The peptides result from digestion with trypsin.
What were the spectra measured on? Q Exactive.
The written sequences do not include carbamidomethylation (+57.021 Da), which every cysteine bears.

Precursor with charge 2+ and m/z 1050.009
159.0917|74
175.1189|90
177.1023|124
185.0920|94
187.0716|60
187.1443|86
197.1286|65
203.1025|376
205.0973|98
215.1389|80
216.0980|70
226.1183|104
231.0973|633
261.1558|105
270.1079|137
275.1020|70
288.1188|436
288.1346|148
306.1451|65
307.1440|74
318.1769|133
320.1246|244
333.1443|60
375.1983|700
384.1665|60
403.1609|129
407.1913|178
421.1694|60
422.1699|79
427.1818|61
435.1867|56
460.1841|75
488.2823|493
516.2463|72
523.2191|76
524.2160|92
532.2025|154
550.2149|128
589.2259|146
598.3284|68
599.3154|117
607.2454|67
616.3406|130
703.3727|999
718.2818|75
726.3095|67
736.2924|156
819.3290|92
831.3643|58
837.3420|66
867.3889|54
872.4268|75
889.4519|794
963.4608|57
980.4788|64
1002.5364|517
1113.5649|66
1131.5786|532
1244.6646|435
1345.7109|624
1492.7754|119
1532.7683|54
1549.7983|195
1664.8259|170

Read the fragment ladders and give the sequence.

The precursor, m/z 1050.009 with charge state 2+, has neutral mass 2098.003 Da.

y ions: C-terminus first, starting mass water plus a proton (19.018):
y2 261.1558: +242.1380 = perhaps E + L/I, or K + N (order unknown)
y3 318.1769: +57.0211 = G
y4 375.1983: +57.0214 = G
y5 488.2823: +113.0840 = L/I
y6 616.3406: +128.0583 = Q
y7 703.3727: +87.0321 = S
y8 889.4519: +186.0792 = W
y9 1002.5364: +113.0845 = L/I
y10 1131.5786: +129.0422 = E
y11 1244.6646: +113.0860 = L/I
y12 1345.7109: +101.0463 = T
y13 1492.7754: +147.0645 = F
y14 1549.7983: +57.0229 = G
y15 1664.8259: +115.0276 = D
From the last y ion to the intact peptide (MH+): 434.18 = a gap (residues unknown)

b series from the N-terminal end, starting value H+ (1.007):
b2 231.0973: +230.0900 = perhaps E + T, or M + V (order unknown)
b3 288.1188: +57.0215 = G
b4 435.1867: +147.0679 = F
b5 550.2149: +115.0282 = D

Result: {230.0900}GFDGFTLELWSQLGG{242.1380}, incomplete where a mass is shown. Any L could be I.

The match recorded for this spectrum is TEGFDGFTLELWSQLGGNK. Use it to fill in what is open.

230.0900 = TE (calculated 230.090)
242.1380 = NK (calculated 242.138)
Peptide mass: 2098.001 Da (calculated).

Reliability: 99%
Annotation: 159.0917 = immonium W; 177.1023 = internal GF-CO; 187.0716 = internal EG; 187.1443 = internal TL-CO; 197.1286 = internal TL-H2O; 203.1025 = a2; 205.0973 = internal GF; 215.1389 = internal TL; 216.0980 = internal SQ; 231.0973 = b2; 261.1558 = y2; 270.1079 = b3-H2O; 288.1188 = b3; 288.1346 = internal GFT-H2O; 306.1451 = internal GFT; 318.1769 = y3; 320.1246 = internal GFD; 375.1983 = y4; 407.1913 = a4; 421.1694 = internal DGFT; 435.1867 = b4; 488.2823 = y5; 516.2463 = internal ELWS; 532.2025 = b5-H2O; 550.2149 = b5; 589.2259 = b6-H2O; 599.3154 = y6-NH3; 616.3406 = y6; 703.3727 = y7; 736.2924 = b7-H2O; 837.3420 = b8-H2O; 872.4268 = y8-NH3; 889.4519 = y8; 1002.5364 = y9; 1113.5649 = y10-H2O; 1131.5786 = y10; 1244.6646 = y11; 1345.7109 = y12; 1492.7754 = y13; 1532.7683 = y14-NH3; 1549.7983 = y14; 1664.8259 = y15